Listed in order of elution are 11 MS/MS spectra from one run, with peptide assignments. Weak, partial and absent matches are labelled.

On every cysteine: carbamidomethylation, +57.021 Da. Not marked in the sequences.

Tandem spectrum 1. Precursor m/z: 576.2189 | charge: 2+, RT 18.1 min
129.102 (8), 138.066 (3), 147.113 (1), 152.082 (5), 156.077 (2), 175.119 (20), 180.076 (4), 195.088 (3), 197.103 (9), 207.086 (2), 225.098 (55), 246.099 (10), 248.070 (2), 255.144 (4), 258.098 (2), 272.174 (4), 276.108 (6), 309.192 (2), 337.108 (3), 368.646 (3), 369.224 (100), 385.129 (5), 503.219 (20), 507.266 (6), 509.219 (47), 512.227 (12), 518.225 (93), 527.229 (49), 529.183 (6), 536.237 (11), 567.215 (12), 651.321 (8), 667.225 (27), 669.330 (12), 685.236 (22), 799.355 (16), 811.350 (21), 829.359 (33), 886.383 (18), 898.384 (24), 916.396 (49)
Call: HSCSGSS(+79.97)PPR
Estimated confidence: more likely than not, 80%
Not ruled out: HSCSGS(+79.97)SPPR - less likely, 15%
Same sequence; the site is what is uncertain.
Protein: Serine/arginine repetitive matrix protein 2 (SRRM2, Q9UQ35)
Residues: 889-898
Precursor neutral mass: 1150.423 Da
Interpreted peaks, assuming the first: 369.224 y(3), 225.098 b(2), 916.396 y(9)-H3PO4, 527.229 precursor-H3PO4²⁺, 829.359 y(8)-H3PO4, 685.236 b(7)-H3PO4, 175.119 y(1), 669.330 y(7)-H3PO4, 567.215 precursor-H2O²⁺, 197.103 a(2), 529.183 b(5), 385.129 b(3), 255.144 y(2)-NH3, 272.174 y(2), 248.070 int(SC), 207.086 b(2)-H2O

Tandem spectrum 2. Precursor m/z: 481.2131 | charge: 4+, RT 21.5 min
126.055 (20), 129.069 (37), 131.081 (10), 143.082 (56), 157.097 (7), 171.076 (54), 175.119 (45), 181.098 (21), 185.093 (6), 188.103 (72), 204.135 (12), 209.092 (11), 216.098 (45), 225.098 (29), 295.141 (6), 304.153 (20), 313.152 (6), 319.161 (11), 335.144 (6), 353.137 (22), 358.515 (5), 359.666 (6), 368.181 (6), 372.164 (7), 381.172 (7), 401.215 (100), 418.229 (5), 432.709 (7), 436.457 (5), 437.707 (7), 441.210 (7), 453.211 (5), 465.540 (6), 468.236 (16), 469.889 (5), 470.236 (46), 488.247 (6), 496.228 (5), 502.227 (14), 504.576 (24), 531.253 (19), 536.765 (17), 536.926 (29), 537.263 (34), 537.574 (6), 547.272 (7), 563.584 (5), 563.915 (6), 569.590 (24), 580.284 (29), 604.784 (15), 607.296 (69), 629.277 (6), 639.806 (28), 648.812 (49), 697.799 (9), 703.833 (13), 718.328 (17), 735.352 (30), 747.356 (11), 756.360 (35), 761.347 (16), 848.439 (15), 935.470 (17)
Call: NTPSQHSHSIQHS(+79.97)PER
Estimated confidence: almost certain, 99%
Not ruled out: none in contention
Modified residues: phosphorylation on S13
Explained intensity: 57%
Protein: Bcl-2-associated transcription factor 1 (BCLAF1, Q9NYF8)
Residues: 256-271
Precursor neutral mass: 1920.823 Da
Interpreted peaks: 401.215 y(3), 188.103 a(2), 607.296 y(5)-H3PO4, 648.812 y(11)-H3PO4²⁺, 470.236 y(4)-H3PO4, 175.119 y(1), 216.098 b(2), 756.360 y(13)-H3PO4²⁺, 735.352 y(6)-H3PO4, 580.284 y(10)-H3PO4²⁺, 225.098 int(HS), 569.590 y(14)³⁺, 353.137 y(5)²⁺, 304.153 y(5)-H3PO4²⁺, 536.765 y(9)-H3PO4²⁺, 935.470 y(8)-H3PO4, 468.236 y(8)-H3PO4²⁺, 848.439 y(7)-H3PO4, 697.799 y(11)²⁺, 157.097 int(PS-CO), 465.540 y(11)³⁺, 629.277 y(10)²⁺, 185.093 int(PS), 368.181 y(6)-H3PO4²⁺, 295.141 b(3)-H2O, 313.152 b(3)

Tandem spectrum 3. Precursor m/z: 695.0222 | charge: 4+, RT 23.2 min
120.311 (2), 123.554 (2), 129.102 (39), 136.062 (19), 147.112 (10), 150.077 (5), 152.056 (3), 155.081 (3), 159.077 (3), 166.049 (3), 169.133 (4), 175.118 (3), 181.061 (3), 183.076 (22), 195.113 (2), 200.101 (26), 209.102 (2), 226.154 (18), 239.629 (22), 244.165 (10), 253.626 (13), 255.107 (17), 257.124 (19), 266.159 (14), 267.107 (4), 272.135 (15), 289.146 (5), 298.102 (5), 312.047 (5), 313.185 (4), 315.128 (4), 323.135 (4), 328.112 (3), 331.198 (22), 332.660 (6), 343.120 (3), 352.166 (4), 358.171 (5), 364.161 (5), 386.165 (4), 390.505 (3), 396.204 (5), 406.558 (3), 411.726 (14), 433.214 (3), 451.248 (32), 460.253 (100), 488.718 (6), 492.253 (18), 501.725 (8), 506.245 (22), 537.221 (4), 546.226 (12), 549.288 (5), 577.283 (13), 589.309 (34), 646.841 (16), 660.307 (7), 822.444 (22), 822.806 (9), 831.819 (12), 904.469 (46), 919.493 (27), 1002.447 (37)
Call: DRPHASGT(+79.97)DGDES(+79.97)EEDPPEHKPSK
Estimated confidence: about even, 50%
Not ruled out: DRPHAS(+79.97)GTDGDES(+79.97)EEDPPEHKPSK - about even, 40%
Same sequence; the site is what is uncertain.
Protein: Trimethylguanosine synthase (TGS1, Q96RS0)
Residues: 400-423
Precursor neutral mass: 2776.060 Da
Interpreted peaks, assuming the first: 460.253 y(8)²⁺, 129.102 y(1)-H2O, 589.309 int(PPEHK), 451.248 y(8)-H2O²⁺, 919.493 y(8), 331.198 y(3), 506.245 b(4), 822.444 y(7), 492.253 int(PEHK), 226.154 int(KP), 255.107 b(2)-NH3, 272.135 b(2), 266.159 int(HK), 411.726 y(7)²⁺, 253.626 b(4)²⁺, 577.283 b(5), 546.226 b(11)-H3PO4²⁺, 147.112 y(1), 332.660 b(6)²⁺, 488.718 b(10)-H3PO4²⁺, 289.146 b(5)²⁺, 549.288 a(5), 364.161 int(PEH), 313.185 y(3)-H2O, 267.107 int(EH), 159.077 int(AS), 195.113 int(PP), 209.102 int(HA)

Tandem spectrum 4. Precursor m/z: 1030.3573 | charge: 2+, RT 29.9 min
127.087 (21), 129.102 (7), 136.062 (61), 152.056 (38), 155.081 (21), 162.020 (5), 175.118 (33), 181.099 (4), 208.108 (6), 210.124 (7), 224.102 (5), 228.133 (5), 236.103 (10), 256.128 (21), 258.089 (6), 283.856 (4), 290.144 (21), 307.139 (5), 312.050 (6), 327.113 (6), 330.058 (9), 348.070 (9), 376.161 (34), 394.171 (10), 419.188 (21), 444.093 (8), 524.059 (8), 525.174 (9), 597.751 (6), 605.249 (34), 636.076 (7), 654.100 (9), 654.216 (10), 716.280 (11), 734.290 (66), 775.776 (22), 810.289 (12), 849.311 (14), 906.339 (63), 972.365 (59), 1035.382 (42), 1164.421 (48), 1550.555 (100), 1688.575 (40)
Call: GPTSS(+79.97)PCEEEGDEGEEDR
Estimated confidence: highly likely, 95%
Not ruled out: none in contention
Modified residues: phosphorylation on S5
Explained intensity: 59%
Protein: Zinc finger CCCH domain-containing protein 18 (ZC3H18, Q86VM9)
Residues: 91-108
Precursor neutral mass: 2058.700 Da
Interpreted peaks: 1550.555 y(13), 734.290 y(6), 906.339 y(8), 1164.421 y(10), 1035.382 y(9), 605.249 y(5), 175.118 y(1), 775.776 y(13)²⁺, 290.144 y(2), 127.087 a(2), 256.128 b(3), 155.081 b(2), 419.188 y(3), 849.311 y(7), 810.289 y(14)-H3PO4²⁺, 716.280 y(6)-H2O, 258.089 int(PC), 228.133 a(3)

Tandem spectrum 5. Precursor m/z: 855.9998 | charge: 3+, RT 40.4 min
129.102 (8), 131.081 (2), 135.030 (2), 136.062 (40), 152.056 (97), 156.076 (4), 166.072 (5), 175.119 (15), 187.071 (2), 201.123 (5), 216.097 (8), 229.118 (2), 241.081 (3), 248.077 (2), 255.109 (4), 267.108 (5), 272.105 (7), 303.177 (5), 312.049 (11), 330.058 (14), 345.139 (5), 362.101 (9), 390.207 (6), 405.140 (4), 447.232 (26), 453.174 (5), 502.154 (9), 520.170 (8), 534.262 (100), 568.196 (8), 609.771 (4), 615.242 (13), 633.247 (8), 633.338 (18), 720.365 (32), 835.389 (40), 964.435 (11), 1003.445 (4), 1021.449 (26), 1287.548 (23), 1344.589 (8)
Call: GTMDDISQEEGSS(+79.97)QGEDSVSGSQR
Estimated confidence: more likely than not, 80%
Not ruled out: GTMDDISQEEGS(+79.97)SQGEDSVSGSQR - less likely, 15%
Same sequence; the site is what is uncertain.
Protein: Structural maintenance of chromosomes protein 1A (SMC1A, Q14683)
Residues: 945-968
Precursor neutral mass: 2564.978 Da
Interpreted peaks, assuming the first: 534.262 y(5), 835.389 y(8), 720.365 y(7), 1021.449 y(10), 447.232 y(4), 633.338 y(6), 175.119 y(1), 615.242 b(6)-H2O, 964.435 y(9), 362.101 int(MDD), 502.154 b(5)-H2O, 633.247 b(6), 216.097 int(SQ), 520.170 b(5), 272.105 b(3)-H2O, 390.207 y(3), 201.123 int(IS), 345.139 int(SQE), 303.177 y(2), 405.140 b(4), 1003.445 y(10)-H2O, 609.771 y(12)-H3PO4²⁺, 187.071 int(EG), 131.081 a(2), 229.118 int(DI)

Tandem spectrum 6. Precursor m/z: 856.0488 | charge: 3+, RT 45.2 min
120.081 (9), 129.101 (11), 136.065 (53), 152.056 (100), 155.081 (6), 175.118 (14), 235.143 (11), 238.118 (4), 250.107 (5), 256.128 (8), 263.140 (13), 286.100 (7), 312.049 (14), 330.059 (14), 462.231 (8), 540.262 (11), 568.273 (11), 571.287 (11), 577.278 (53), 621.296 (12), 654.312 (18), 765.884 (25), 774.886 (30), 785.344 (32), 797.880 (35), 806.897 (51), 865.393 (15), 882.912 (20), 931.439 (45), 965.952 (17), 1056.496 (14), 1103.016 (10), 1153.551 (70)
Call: IPYQS(+79.97)PVSSSESAPGTIMNGHGGGR
Estimated confidence: about even, 55%
Not ruled out: IPYQSPVSSS(+79.97)ESAPGTIMNGHGGGR - less likely, 10%; IPYQSPVS(+79.97)SSESAPGTIMNGHGGGR - less likely, 10%; IPYQSPVSSSES(+79.97)APGTIMNGHGGGR - less likely, 10%
Same sequence; the site is what is uncertain.
Precursor neutral mass: 2565.125 Da
Interpreted peaks, assuming the first: 1153.551 y(12), 577.278 y(12)²⁺, 785.344 y(8), 175.118 y(1), 1056.496 y(11), 568.273 y(12)-H2O²⁺, 540.262 y(6), 571.287 b(5)-H3PO4, 256.128 int(SAP), 238.118 int(SAP-H2O)

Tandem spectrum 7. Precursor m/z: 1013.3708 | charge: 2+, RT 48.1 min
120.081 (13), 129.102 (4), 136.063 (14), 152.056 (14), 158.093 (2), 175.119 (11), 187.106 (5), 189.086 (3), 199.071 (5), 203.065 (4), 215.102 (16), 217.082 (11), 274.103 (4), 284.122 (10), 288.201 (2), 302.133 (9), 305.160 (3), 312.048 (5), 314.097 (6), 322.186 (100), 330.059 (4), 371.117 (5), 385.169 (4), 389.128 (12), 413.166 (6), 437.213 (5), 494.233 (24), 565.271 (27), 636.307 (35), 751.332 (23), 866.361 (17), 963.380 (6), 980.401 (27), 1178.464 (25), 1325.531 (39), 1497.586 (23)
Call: VDSEGDFS(+79.97)ENDDAAGDFR
Estimated confidence: almost certain, 99%
Not ruled out: none in contention
Modified residues: phosphorylation on S8
Explained intensity: 89%
Protein: A-kinase anchor protein 8 (AKAP8, O43823)
Residues: 321-338
Precursor neutral mass: 2024.727 Da
Interpreted peaks: 322.186 y(2), 1325.531 y(12)-H3PO4, 636.307 y(6), 980.401 y(9), 565.271 y(5), 1178.464 y(11)-H3PO4, 494.233 y(4), 751.332 y(7), 1497.586 y(14)-H3PO4, 866.361 y(8), 215.102 b(2), 120.081 imm. F, 389.128 int(DSEG), 217.082 int(SE), 175.119 y(1), 284.122 b(3)-H2O, 302.133 b(3), 413.166 b(4)-H2O, 963.380 y(9)-NH3, 199.071 int(SE-H2O), 187.106 a(2), 437.213 y(3), 274.103 int(SEG), 203.065 int(DS), 305.160 y(2)-NH3, 189.086 int(SE-CO), 158.093 y(1)-NH3

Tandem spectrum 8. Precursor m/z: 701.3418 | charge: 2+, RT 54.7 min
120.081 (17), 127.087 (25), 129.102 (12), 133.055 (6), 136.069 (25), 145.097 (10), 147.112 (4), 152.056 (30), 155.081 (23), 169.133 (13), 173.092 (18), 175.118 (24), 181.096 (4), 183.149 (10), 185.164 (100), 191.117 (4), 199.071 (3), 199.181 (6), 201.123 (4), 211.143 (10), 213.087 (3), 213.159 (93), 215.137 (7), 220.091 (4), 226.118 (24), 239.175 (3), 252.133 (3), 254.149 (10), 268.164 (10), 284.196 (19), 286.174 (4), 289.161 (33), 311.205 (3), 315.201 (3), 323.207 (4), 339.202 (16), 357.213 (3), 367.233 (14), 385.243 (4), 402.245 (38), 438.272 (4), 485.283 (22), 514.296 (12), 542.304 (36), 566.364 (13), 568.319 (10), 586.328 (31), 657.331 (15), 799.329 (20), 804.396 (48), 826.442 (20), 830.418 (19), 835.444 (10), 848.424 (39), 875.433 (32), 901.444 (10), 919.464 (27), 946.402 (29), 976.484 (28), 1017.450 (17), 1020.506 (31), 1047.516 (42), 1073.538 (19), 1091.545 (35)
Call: VLATAFDTT(+79.97)LGGR
Estimated confidence: highly likely, 90%
Not ruled out: VLATAFDT(+79.97)TLGGR - less likely, 10%
Same sequence; the site is what is uncertain.
Modified residues: phosphorylation on T9
Explained intensity: 53%
Protein: Heat shock 70 kDa protein 4 (HSPA4, P34932)
Residues: 222-234
Precursor neutral mass: 1400.669 Da
Interpreted peaks, assuming the first: 185.164 a(2), 213.159 b(2), 848.424 y(8)-H3PO4, 402.245 y(4), 1091.545 y(11)-H3PO4, 289.161 y(3), 586.328 y(6)-H3PO4, 1020.506 y(10)-H3PO4, 946.402 y(8), 919.464 y(9)-H3PO4, 175.118 y(1), 155.081 int(AT-H2O), 485.283 y(5)-H3PO4, 799.329 y(7), 284.196 b(3), 173.092 int(AT), 120.081 imm. F, 367.233 b(4)-H2O, 268.164 int(LAT-H2O), 145.097 int(AT-CO), 438.272 b(5)-H2O, 385.243 b(4), 286.174 int(LAT), 357.213 int(LATA)

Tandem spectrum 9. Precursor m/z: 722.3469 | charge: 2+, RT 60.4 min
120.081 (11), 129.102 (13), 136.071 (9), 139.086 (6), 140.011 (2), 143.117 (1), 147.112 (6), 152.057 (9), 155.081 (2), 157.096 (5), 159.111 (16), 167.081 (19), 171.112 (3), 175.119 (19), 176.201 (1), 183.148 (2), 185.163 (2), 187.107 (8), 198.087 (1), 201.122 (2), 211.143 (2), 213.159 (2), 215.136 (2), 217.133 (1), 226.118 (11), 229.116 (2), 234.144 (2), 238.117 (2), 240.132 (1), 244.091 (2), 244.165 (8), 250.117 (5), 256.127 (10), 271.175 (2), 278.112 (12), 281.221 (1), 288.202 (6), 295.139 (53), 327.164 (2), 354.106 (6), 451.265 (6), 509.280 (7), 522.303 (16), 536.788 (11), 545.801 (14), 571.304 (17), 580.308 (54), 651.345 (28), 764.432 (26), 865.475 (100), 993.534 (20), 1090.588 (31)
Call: SVS(+79.97)PQTLEAYIR
Estimated confidence: almost certain, 99%
Not ruled out: none in contention
Modified residues: phosphorylation on S3
Explained intensity: 64%
Protein: Spastin (SPAST, Q9UBP0)
Residues: 595-606
Precursor neutral mass: 1442.679 Da
Interpreted peaks: 865.475 y(7), 580.308 y(10)-H3PO4²⁺, 1090.588 y(9), 651.345 y(5), 764.432 y(6), 993.534 y(8), 175.119 y(1), 522.303 y(4), 159.111 a(2), 545.801 y(9)²⁺, 536.788 y(9)-H2O²⁺, 226.118 int(PQ), 256.127 b(3)-H3PO4, 187.107 b(2), 451.265 y(3), 354.106 b(3), 288.202 y(2), 271.175 y(2)-NH3, 327.164 int(PQT)

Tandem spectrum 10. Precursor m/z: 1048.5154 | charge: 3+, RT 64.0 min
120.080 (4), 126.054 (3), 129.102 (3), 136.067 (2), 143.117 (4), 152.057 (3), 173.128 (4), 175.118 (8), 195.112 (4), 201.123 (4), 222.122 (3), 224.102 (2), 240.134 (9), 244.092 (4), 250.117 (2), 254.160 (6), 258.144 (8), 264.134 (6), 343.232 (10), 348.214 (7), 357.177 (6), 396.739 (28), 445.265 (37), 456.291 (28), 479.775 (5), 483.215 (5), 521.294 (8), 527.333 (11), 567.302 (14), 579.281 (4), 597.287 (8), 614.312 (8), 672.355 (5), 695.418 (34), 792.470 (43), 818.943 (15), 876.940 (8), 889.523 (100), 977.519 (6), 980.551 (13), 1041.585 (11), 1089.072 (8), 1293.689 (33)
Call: LSGINEIPRPFS(+79.97)PPVTSNTS(+79.97)PPPAAPLAR
Estimated confidence: more likely than not, 65%
Not ruled out: LSGINEIPRPFS(+79.97)PPVTS(+79.97)NTSPPPAAPLAR - less likely, 10%; LSGINEIPRPFS(+79.97)PPVT(+79.97)SNTSPPPAAPLAR - less likely, 5%
Same sequence; the site is what is uncertain.
Precursor neutral mass: 3142.524 Da
Interpreted peaks, assuming the first: 889.523 y(9), 792.470 y(8), 445.265 y(9)²⁺, 695.418 y(7), 1293.689 b(12)-H3PO4, 396.739 y(8)²⁺, 456.291 y(4), 980.551 b(9), 527.333 y(5), 240.134 b(3)-H2O, 597.287 b(6)-NH3, 614.312 b(6), 258.144 b(3), 876.940 y(17)²⁺, 175.118 y(1), 348.214 y(7)²⁺, 357.177 int(INE), 254.160 int(PR), 479.775 y(10)-H3PO4²⁺, 201.123 b(2), 195.112 int(PP), 120.080 imm. F, 244.092 int(NE), 173.128 a(2)

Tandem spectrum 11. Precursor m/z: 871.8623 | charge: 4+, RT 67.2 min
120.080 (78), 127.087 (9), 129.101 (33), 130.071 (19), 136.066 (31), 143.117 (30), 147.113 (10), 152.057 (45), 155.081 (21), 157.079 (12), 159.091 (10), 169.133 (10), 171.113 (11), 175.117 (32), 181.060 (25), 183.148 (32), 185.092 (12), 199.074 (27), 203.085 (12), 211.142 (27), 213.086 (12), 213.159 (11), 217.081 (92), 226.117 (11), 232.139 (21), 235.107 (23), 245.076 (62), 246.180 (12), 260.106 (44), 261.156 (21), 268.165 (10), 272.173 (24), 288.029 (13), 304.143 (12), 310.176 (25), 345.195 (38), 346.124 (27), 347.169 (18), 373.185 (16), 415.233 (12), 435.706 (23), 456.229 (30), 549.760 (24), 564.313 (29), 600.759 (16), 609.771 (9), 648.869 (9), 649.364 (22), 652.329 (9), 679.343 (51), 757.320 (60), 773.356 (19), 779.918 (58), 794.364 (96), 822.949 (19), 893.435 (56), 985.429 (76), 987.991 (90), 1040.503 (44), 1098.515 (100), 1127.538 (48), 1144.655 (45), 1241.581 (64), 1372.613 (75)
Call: DETDS(+79.97)PTVHLGLDSDS(+79.97)ESELVIDLGEDHSGR
Estimated confidence: less likely, 25%
Not ruled out: DETDS(+79.97)PTVHLGLDS(+79.97)DSESELVIDLGEDHSGR - less likely, 20%; DETDS(+79.97)PTVHLGLDSDSES(+79.97)ELVIDLGEDHSGR - less likely, 20%; DETDS(+79.97)PT(+79.97)VHLGLDSDSESELVIDLGEDHSGR - less likely, 5%
Same sequence; the site is what is uncertain.
Precursor neutral mass: 3483.420 Da
Interpreted peaks, assuming the first: 1098.515 y(10), 217.081 a(2), 985.429 y(9), 245.076 b(2), 757.320 y(7), 175.117 y(1), 456.229 y(4), 346.124 b(3), 549.760 y(10)²⁺, 435.706 y(8)²⁺, 232.139 y(2)

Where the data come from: Organism(s): Homo sapiens. Recorded for this sample: material: cancer cell line. Digestion of the proteins employed trypsin. The instrument used was Q Exactive Plus.